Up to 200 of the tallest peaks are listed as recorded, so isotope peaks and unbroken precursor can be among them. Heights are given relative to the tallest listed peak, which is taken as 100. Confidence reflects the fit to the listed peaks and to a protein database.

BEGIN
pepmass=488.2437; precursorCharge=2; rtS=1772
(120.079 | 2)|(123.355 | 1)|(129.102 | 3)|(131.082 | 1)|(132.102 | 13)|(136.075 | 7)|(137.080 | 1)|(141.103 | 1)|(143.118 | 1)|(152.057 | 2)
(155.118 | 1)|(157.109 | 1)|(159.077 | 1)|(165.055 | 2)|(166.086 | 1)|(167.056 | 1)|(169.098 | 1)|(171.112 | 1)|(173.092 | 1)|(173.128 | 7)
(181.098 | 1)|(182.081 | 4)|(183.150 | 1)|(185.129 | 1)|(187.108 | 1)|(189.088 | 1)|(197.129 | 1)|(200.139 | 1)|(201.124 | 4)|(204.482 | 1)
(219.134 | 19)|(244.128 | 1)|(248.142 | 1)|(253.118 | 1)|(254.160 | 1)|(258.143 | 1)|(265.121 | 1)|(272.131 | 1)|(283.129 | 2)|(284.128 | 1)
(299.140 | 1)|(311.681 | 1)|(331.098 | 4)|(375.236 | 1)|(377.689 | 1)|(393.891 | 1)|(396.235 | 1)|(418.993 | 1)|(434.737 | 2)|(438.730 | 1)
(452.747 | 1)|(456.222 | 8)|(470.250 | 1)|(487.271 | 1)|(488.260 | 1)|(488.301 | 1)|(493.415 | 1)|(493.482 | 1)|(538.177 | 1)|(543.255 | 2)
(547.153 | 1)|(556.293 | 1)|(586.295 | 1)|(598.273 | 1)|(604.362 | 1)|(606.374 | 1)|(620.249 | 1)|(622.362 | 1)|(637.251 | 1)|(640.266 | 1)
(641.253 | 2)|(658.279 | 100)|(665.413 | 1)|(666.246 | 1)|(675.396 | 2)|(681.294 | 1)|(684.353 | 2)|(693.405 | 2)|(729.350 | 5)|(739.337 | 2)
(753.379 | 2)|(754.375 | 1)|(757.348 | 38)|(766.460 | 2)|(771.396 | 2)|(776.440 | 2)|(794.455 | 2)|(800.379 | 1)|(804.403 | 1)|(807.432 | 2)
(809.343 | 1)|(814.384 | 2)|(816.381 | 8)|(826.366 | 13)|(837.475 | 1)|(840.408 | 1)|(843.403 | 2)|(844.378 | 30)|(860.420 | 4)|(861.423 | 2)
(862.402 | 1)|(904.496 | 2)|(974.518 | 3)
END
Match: RPSDSDVSL
ID confidence: 0.99
Next best: n/a
Modified residues: none | Molecular formula: C39H66N12O17 | Error: +6.1 ppm | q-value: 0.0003 | Neutral mass: 974.473 Da | Order taken from the database: R1-P2, S3-D4
Matched peaks:
132.102: y1
219.134: y2
254.160: b2
456.222: b4
543.255: b5
272.131: b5++
658.279: b6
757.348: b7
844.378: b8
201.124: y2-H2O
640.266: b6-H2O
641.253: b6-NH3
739.337: b7-H2O
826.366: b8-H2O
729.350: a7
816.381: a8
169.098: int. VS-H2O
187.108: int. VS

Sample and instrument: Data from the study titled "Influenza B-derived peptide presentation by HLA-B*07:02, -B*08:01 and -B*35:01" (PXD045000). The material is from Homo sapiens. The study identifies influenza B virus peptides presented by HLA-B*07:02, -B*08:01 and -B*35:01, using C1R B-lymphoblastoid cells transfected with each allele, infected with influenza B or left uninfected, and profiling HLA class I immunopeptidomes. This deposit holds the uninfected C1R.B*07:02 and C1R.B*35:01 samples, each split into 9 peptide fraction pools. Sample conditions: strain: C1R.B*35:01; material: B-lymphoblastoid cells; genotype: transfected with HLA-B*35:01; treatment: uninfected; extract: HLA class I peptides immunopurified with W6/32 antibody; fraction: pool 1. There was no protease digestion in this experiment. Run on Q Exactive.